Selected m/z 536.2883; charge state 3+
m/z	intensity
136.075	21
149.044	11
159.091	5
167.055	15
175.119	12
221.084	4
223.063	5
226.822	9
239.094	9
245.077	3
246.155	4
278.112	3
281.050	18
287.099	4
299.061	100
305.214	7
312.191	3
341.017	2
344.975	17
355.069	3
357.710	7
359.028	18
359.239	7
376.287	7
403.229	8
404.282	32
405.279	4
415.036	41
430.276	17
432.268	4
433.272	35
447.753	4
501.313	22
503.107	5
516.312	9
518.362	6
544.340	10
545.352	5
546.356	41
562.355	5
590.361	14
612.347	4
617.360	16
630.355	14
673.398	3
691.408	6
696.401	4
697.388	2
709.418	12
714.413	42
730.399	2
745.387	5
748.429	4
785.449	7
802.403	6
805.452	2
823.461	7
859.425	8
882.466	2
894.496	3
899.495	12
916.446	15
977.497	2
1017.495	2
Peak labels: imm. W = 159.091 | y1 = 175.119 | y2 = 246.155 | internal GGGD = 287.099 | intact tag = 305.214 | y3 = 359.239 | a1 = 376.287 | b1 = 404.282 | y4 = 430.276 | y5 = 501.313 | b2 = 590.361 | y6-H2O = 612.347 | y6 = 630.355 | b3-H2O = 673.398 | b3 = 691.408 | y7 = 745.387 | b4 = 748.429 | y8 = 802.403 | b5 = 805.452 | y9 = 859.425 | y10 = 916.446 | b7 = 977.497 | y11 = 1017.495
Possible sequences:
  [TMTpro]-VWTGGGDEAALAR (99%)
Mods: a TMTpro tag on the N-terminus | Calculated monoisotopic mass: 1605.8436 Da | Intensity explained: 27% | Bond coverage: 12 of 12 | Order taken from the database: none
Probably mixed in: [TMTpro]-QLYNAPTIVER/3 at m/z 536.64, with y3 = 403.229 | y4 = 516.312 | b2 = 546.356 | y5 = 617.360 | b3 = 709.418 | y6 = 714.413 | y7 = 785.449 | b4 = 823.461 | b5 = 894.496 | y8 = 899.495

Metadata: The enzyme used for digestion was trypsin. MS instrument: Orbitrap Fusion Lumos.